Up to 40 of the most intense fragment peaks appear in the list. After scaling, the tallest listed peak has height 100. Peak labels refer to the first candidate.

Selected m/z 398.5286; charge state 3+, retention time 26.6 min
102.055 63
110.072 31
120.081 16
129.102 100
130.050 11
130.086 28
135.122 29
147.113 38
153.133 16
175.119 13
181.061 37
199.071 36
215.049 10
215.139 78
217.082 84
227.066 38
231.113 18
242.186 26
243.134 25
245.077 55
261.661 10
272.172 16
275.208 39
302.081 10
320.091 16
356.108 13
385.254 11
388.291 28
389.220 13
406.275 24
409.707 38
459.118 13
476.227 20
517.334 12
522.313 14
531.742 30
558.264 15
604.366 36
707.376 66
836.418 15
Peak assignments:
* 102.055 = E immonium
* 129.102 = y1-H2O+
* 130.086 = y1-NH3+
* 147.113 = y1+
* 215.139 = a2+
* 243.134 = b2+
* 275.208 = y2+
* 302.081 = internal ECS-H2O
* 320.091 = internal ECS
* 388.291 = y3+
* 409.707 = y7-H2O++
* 476.227 = y8++
* 517.334 = y4+
* 531.742 = y9-H2O++
* 604.366 = y5+
* 707.376 = y6+
* 836.418 = y7+
Likeliest peptide: LEDECSELKK, probability 0.99
Mods: none
Monoisotopic mass: 1192.5646 Da
Intensity explained: 54%
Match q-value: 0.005
Order not shown by the fragments: L1-E2

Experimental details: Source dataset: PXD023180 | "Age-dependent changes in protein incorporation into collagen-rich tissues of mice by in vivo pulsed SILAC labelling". Sampled organism(s): Mus musculus. Sample details: treatment: pulsed SILAC heavy lysine diet. Digestion: trypsin. Fragmented using HCD.